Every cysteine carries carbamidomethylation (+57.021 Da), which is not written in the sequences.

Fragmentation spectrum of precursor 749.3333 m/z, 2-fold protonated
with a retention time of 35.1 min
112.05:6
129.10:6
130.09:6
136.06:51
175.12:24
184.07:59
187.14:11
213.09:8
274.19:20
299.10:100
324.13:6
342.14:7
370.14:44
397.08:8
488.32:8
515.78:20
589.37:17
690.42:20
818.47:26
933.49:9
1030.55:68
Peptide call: S(+79.97)GGDAPDQTTTIVR [confident]
Elemental formula: C57H97N18O27P | Monoisotopic mass: 1496.6508 Da | Mass error: +0.8 ppm
Fragment assignments:
175.12  y1
184.07  b3-H3PO4
213.09  int. PD
274.19  y2
299.10  b4-H3PO4
370.14  b5-H3PO4
397.08  b4
488.32  y4
515.78  y9++
589.37  y5
690.42  y6
818.47  y7
1030.55  y9

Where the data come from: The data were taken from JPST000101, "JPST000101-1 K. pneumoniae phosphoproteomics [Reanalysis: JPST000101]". The sample analysed here came from Klebsiella pneumoniae. Experimental condition: extract: phosphopeptide enrichment. Cleaved with trypsin. Analysis was carried out on TripleTOF 5600.